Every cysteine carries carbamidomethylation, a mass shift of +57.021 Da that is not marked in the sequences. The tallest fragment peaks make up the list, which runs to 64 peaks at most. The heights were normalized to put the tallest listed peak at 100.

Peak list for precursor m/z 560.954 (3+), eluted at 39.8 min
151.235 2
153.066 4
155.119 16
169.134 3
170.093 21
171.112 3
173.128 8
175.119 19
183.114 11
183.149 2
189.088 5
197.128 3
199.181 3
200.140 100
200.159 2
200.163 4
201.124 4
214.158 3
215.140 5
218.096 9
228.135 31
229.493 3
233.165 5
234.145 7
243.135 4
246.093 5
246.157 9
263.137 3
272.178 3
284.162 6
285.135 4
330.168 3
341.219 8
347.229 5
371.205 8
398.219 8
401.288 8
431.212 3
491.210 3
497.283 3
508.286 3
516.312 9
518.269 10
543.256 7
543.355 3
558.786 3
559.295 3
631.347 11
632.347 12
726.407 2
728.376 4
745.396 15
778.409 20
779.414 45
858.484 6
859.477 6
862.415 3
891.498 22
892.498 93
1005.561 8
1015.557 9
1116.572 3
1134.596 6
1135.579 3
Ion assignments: y2 +SK = 234.15; y3 +H = 371.21; y4 +F = 518.27; y5 +I = 631.35; y6 +N = 745.40; y7 +L = 858.48; y8 +F = 1005.56; y9 +E = 1134.60; b2 +NM = 246.09; y6-17 = 728.38; y9-18 = 1116.57; y9-18^2 = 558.79; y9-17^2 = 559.30; a2 = 218.10
Assignment: NMTSLEFLNIFHSK [strong]
Modifications: none; Chemical formula: C76H117N19O22S; Explained intensity: 15%; Bond coverage: 9 of 13; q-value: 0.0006; Neutral mass: 1679.840 Da
Apparently also in the isolation window: NILFDDLLR (2+, m/z 559.82): y1 = 175.12; b2 = 228.14; b3 = 341.22; y3 = 401.29; y4 = 516.31; y6 = 778.41; y7 = 891.50

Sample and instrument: Experimental condition: organism: Plasmodium falciparum; strain: NF54; extract: streptavidin pull-down of biotinylated proteins; method: nanoLC-MS/MS Orbitrap Exploris 480 DDA positive mode. The digestion used trypsin. The peptide ions were fragmented by HCD.